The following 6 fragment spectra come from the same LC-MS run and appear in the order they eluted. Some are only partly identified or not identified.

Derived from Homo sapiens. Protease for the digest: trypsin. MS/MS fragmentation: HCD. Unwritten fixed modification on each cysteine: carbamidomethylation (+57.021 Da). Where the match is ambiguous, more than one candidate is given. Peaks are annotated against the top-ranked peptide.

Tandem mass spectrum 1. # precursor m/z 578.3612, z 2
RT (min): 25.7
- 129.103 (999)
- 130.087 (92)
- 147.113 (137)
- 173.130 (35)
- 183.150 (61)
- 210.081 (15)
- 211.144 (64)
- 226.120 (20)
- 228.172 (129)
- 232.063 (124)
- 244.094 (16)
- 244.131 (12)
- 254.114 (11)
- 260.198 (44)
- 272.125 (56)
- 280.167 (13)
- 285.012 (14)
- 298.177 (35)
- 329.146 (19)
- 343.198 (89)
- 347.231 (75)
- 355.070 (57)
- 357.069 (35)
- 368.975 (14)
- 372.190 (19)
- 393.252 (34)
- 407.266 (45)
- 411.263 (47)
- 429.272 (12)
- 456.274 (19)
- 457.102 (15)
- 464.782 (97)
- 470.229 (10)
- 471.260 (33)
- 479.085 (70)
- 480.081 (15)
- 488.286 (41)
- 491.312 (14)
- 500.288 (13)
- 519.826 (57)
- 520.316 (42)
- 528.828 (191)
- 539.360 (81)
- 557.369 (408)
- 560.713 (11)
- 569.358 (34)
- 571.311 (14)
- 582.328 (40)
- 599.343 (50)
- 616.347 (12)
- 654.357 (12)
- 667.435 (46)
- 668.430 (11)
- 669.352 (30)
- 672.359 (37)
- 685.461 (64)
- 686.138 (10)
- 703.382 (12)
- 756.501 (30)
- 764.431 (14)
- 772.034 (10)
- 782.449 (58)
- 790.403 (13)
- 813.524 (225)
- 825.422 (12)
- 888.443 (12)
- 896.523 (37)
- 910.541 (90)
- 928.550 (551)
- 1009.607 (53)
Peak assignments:
129.103: y1-H2O
130.087: y1-NH3
147.113: y1
211.144: b2-NH3
228.172: b2
244.094: DGA internal
244.131: KD internal
260.198: y2
280.167: PLS-H2O internal
298.177: PLS internal
343.198: b3
347.231: y3
372.190: KDGA internal
407.266: y8++
411.263: PLSL internal
464.782: y9++
471.260: b5
519.826: y10-H2O++
520.316: y10-NH3++
528.828: y10++
539.360: y5-H2O
557.369: y5
569.358: precursor-H2O++
582.328: b6-NH3
668.430: y6-NH3
685.461: y6
756.501: y7
813.524: y8
896.523: b9
910.541: y9-H2O
928.550: y9
1009.607: b10
Peptide call: VKDGAKPLSLK
Estimated confidence: 99%
Theoretical neutral mass: 1154.7023 Da
From protein: Zinc finger C3H1 domain-containing protein (ZFC3H1, O60293)
Organism: Homo sapiens

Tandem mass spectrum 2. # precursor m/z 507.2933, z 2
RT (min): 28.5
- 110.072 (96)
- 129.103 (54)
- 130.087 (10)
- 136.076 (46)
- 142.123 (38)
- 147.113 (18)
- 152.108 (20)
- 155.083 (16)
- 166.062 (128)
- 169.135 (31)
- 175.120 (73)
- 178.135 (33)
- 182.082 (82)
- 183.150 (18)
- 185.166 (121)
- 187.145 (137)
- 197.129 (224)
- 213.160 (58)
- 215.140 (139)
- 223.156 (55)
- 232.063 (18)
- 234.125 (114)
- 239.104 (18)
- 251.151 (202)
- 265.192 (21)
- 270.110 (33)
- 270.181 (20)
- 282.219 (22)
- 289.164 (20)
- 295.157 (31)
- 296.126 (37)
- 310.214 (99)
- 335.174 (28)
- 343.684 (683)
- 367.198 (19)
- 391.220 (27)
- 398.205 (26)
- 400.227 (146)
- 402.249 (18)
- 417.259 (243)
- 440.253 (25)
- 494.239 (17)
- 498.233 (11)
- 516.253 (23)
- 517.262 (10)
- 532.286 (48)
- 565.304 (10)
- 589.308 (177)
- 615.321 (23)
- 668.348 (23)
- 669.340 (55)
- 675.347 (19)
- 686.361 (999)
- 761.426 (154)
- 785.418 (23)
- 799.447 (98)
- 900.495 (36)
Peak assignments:
155.083: PG internal
175.120: y1
187.145: a2
197.129: b2-H2O
215.140: b2
270.110: PGD internal
289.164: y2
295.157: y5++
310.214: b3-H2O
335.174: y6-NH3++
343.684: y6++
391.220: y7-H2O++
398.205: PGDK internal
400.227: y7++
417.259: y3
532.286: y4
589.308: y5
668.348: y6-H2O
669.340: y6-NH3
686.361: y6
799.447: y7
900.495: y8
Peptide call: LTLPGDKNR
Estimated confidence: 99%
Theoretical neutral mass: 1012.5665 Da
From protein: Zinc finger C3H1 domain-containing protein (ZFC3H1, O60293)
Organism: Homo sapiens

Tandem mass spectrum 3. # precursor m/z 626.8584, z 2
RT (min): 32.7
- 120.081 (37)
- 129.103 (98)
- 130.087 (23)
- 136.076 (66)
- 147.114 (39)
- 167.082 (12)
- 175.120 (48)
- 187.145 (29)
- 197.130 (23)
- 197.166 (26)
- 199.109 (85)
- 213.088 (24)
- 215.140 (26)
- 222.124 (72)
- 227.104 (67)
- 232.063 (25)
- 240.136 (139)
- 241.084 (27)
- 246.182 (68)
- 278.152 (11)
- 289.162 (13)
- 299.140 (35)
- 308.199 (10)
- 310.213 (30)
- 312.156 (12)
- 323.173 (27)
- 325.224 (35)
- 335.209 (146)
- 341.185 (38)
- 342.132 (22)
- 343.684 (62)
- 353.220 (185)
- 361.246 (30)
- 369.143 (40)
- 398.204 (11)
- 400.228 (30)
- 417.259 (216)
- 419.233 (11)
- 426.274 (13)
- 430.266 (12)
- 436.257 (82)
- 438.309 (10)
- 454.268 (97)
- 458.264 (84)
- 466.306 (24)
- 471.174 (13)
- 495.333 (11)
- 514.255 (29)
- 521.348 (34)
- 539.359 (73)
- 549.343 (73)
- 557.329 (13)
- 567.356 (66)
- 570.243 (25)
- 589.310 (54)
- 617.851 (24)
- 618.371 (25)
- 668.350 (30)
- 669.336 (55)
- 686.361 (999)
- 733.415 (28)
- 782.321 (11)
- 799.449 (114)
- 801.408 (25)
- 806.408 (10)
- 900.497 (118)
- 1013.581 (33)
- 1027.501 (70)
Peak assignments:
175.120: y1
187.145: LT-CO internal
197.130: LT-H2O internal
215.140: LT internal
222.124: b2-H2O
240.136: b2
289.162: y2
325.224: a3
335.209: b3-H2O
343.684: y6++
353.220: b3
398.204: PGDK internal
400.228: y7++
417.259: y3
426.274: a4
436.257: b4-H2O
454.268: b4
539.359: a5
549.343: b5-H2O
567.356: b5
589.310: y5
617.851: precursor-H2O++
668.350: y6-H2O
669.336: y6-NH3
686.361: y6
799.449: y7
900.497: y8
1013.581: y9
Peptide call: [-17.0265]-QKLTLPGDKNR
Estimated confidence: 99%
Theoretical neutral mass: 1251.6935 Da
From protein: Zinc finger C3H1 domain-containing protein (ZFC3H1, O60293)
Organism: Homo sapiens

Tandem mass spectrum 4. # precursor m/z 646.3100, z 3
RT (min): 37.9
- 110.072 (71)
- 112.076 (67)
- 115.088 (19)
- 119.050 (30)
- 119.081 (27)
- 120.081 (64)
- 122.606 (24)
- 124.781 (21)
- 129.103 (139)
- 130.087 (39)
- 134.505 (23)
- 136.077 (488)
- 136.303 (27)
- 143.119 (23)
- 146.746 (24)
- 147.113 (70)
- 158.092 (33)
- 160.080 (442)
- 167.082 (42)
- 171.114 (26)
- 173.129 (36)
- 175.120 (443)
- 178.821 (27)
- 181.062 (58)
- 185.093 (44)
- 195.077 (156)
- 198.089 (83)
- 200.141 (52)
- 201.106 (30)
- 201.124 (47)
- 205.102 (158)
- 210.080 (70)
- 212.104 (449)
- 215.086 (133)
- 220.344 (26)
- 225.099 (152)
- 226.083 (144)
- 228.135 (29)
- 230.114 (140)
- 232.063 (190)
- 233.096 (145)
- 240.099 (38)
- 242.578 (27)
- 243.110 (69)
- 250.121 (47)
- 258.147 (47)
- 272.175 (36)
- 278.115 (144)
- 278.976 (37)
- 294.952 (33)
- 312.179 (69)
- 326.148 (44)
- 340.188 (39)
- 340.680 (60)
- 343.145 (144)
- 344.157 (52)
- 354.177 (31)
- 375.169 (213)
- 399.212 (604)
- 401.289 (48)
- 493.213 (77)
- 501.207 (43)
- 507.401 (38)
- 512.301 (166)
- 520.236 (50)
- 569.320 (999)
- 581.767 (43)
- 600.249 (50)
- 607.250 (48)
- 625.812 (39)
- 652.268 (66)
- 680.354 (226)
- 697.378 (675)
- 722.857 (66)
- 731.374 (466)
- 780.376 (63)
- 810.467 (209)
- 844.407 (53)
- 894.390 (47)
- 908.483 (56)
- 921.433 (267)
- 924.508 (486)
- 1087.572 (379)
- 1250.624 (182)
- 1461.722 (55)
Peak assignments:
110.072: imm(H)
136.077: imm(Y)
143.119: GI-CO internal
158.092: y1-NH3
171.114: GI internal
173.129: IS-CO internal
175.120: y1
200.141: NL-CO internal
201.124: IS internal
205.102: a2
212.104: PN internal
215.086: b2-H2O
225.099: SH internal
228.135: NL internal
230.114: TQ internal
233.096: b2
250.121: NY-CO internal
258.147: GIS internal
278.115: NY internal
312.179: y2
340.188: y6-H2O++
340.680: y6-NH3++
343.145: b3-H2O
375.169: PNY internal
399.212: y3
512.301: y4
569.320: y5
625.812: y10++
680.354: y6-NH3
697.378: y6
722.857: y12-NH3++
731.374: y12++
780.376: y13-NH3++
810.467: y7
844.407: y14-NH3++
924.508: y8
1087.572: y9
1250.624: y10
1461.722: y12
Peptide call: MTQN[+0.9840]PNYYNLQGISHR
Estimated confidence: 55%
Other contenders: MTQNPNYYNLQGISHR as its M+1 isotope (40%)
From protein: U5 small nuclear ribonucleoprotein 200 kDa helicase (SNRNP200, O75643)
Organism: Homo sapiens

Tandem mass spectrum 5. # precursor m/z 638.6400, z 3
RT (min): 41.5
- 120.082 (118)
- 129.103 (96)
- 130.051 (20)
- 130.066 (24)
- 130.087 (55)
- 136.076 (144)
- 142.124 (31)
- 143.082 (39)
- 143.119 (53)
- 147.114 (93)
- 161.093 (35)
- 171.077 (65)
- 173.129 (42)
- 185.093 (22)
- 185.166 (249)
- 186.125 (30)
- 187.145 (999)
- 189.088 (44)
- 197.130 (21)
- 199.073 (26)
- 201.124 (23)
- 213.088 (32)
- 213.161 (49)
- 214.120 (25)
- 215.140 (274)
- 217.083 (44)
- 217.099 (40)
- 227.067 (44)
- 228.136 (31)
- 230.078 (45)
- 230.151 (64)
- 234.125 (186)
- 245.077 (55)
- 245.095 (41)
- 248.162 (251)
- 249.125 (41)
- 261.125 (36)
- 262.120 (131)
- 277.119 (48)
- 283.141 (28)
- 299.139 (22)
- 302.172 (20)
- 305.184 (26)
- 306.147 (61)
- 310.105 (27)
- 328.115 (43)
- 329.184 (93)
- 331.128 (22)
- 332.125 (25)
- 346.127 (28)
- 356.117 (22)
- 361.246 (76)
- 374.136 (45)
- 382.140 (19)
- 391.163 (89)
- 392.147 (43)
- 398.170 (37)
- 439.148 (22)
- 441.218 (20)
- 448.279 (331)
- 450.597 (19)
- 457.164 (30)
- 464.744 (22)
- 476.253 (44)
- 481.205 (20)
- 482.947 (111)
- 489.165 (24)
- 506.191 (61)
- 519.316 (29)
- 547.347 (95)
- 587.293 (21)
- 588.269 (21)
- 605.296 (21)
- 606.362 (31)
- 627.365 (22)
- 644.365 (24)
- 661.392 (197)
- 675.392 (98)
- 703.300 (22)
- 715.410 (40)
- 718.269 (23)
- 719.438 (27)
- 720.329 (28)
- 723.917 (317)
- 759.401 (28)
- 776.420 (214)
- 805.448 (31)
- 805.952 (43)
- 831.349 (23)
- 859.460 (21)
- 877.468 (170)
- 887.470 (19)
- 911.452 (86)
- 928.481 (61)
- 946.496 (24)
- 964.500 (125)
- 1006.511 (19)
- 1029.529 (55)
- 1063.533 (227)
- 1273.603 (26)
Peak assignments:
120.082: imm(F)
129.103: y1-H2O
130.087: y1-NH3
147.114: y1
161.093: TS-CO internal
171.077: TS-H2O internal
173.129: SI-CO internal
186.125: NV-CO internal
187.145: a2
189.088: TS internal
197.130: b2-H2O
199.073: TD-H2O internal
201.124: SI internal
214.120: NV internal
215.140: b2
217.083: TD internal
227.067: ED-H2O internal
228.136: LN internal
230.078: DN internal
230.151: y2-H2O
234.125: NF-CO internal
245.077: ED internal
248.162: y2
249.125: FE-CO internal
262.120: NF internal
277.119: FE internal
302.172: SIT internal
328.115: DQ[+0.9840]T-H2O internal
329.184: b3
331.128: TDN internal
346.127: DQ[+0.9840]T internal
361.246: y3
374.136: FED-H2O internal
391.163: NFE internal
392.147: FED internal
448.279: y4
476.253: b4
506.191: NFED internal
547.347: y5
588.269: b5-NH3
605.296: b5
644.365: y6-NH3
661.392: y6
703.300: b6-NH3
720.329: b6
776.420: y7
859.460: y8-H2O
877.468: y8
946.496: y9-H2O
964.500: y9
Peptide call: TLNFEDQ[+0.9840]TSTDNVSITK
Estimated confidence: 95%
Theoretical neutral mass: 1912.8902 Da
From protein: Zinc finger C3H1 domain-containing protein (ZFC3H1, O60293)
Organism: Homo sapiens

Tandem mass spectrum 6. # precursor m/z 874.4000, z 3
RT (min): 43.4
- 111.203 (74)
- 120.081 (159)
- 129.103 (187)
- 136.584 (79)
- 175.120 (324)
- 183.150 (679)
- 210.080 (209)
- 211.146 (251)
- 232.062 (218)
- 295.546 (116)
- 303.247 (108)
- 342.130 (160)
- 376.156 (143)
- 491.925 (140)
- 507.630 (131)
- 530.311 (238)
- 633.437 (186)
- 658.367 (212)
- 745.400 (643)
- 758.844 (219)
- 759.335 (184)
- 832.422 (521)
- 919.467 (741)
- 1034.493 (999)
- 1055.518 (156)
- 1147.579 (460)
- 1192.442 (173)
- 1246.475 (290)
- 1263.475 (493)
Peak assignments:
120.081: imm(F)
175.120: y1
183.150: PL-CO internal
211.146: PL internal
530.311: y4
658.367: y5
745.400: y6
919.467: y8
1034.493: y9
1147.579: y10
1263.475: b11
Peptide call: SQDSEEHDSTFPLIDSSSQNQIR as its M+1 isotope
Estimated confidence: 90%
Theoretical neutral mass: 2619.1685 Da
From protein: Putative RNA polymerase II subunit B1 CTD phosphatase RPAP2 (RPAP2, Q8IXW5)
Organism: Homo sapiens